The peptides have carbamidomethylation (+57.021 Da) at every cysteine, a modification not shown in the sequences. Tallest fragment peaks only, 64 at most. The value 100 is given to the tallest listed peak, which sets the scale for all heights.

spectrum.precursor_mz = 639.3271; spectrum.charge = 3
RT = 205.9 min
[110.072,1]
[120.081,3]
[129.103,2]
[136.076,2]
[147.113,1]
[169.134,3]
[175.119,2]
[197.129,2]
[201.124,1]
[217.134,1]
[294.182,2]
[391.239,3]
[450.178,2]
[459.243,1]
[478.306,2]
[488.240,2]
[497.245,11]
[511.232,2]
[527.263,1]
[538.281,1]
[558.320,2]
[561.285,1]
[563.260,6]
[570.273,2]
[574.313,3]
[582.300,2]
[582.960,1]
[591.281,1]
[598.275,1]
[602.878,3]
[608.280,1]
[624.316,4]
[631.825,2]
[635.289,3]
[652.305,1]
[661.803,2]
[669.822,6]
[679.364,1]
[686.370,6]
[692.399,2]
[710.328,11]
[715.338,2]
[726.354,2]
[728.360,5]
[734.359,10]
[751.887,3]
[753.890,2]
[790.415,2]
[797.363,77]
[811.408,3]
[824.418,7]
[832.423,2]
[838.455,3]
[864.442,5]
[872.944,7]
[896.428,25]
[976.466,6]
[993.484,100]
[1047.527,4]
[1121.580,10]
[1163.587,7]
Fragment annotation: 147.113 is y1+, 294.182 is y2+, 478.306 is y4+, 864.442 is y7+, 993.484 is y8+, 497.245 is y8++, 1121.580 is y9+, 561.285 is y9++, 686.370 is y11++, 824.418 is y13++, 872.944 is y14++, 582.300 is y14+++, 591.281 is b10++, 129.103 is y1-H2O+, 976.466 is y8-NH3+, 488.240 is y8-H2O++, 624.316 is PFEHL internal, 110.072 is immonium H, 120.081 is immonium F
Candidate: GNPFEHLKEEEQALFK
Probability correct: 99%
Modified residues: none
Formula: C87H130N22O27
Error: +6.2 ppm
Cleavages seen: 10 of 15
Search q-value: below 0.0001
Protein's organism: Toxoplasma gondii
Order not shown by the fragments: G1-N2, F4-E5, H6-L7, E11-Q12, A13-L14

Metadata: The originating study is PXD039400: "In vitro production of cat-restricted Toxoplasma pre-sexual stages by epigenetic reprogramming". The study covers Homo sapiens and Toxoplasma gondii RH. The sample was digested using trypsin. Spectra from Q Exactive HF.